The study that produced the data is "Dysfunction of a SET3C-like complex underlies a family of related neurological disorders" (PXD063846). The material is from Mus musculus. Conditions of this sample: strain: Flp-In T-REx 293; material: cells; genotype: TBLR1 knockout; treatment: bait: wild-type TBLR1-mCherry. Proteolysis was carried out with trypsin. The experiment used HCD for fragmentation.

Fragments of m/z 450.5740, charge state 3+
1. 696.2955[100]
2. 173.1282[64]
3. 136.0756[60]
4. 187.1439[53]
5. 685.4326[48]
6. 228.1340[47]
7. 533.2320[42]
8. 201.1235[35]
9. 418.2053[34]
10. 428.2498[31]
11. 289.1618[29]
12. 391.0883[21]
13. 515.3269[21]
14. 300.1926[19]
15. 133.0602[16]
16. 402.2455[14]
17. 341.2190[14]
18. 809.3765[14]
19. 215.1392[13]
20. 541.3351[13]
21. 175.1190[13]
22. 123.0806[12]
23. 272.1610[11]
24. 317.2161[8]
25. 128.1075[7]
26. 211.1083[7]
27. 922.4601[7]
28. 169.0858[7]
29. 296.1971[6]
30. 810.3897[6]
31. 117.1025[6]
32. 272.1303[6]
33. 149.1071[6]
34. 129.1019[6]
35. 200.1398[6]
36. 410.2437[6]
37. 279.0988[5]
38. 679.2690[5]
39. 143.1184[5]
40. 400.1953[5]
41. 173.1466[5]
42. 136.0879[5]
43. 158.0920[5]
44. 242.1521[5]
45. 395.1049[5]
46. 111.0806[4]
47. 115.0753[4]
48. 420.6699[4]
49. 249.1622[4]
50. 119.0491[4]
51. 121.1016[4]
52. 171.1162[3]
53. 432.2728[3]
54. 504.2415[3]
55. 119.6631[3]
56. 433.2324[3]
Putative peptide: SIVQIIYDENR
Confidence: tentative, 50%
Runners-up: SLVQIIYDENR, tentative, 50%
Precursor neutral mass: 1348.700 Da
Ion assignments for the leading candidate: 136.0756 is imm Y, 158.0920 is y1-17, 173.1282 is a2, 175.1190 is y1, 200.1398 is internal VQ-28, 201.1235 is b2, 228.1340 is internal VQ, 242.1521 is internal QI, 279.0988 is internal YD, 289.1618 is y2, 300.1926 is b3, 341.2190 is internal IVQ, 400.1953 is y3-18, 410.2437 is b4-18, 418.2053 is y3, 428.2498 is b4, 533.2320 is y4, 541.3351 is b5, 679.2690 is y5-17, 696.2955 is y5, 809.3765 is y6, 922.4601 is y7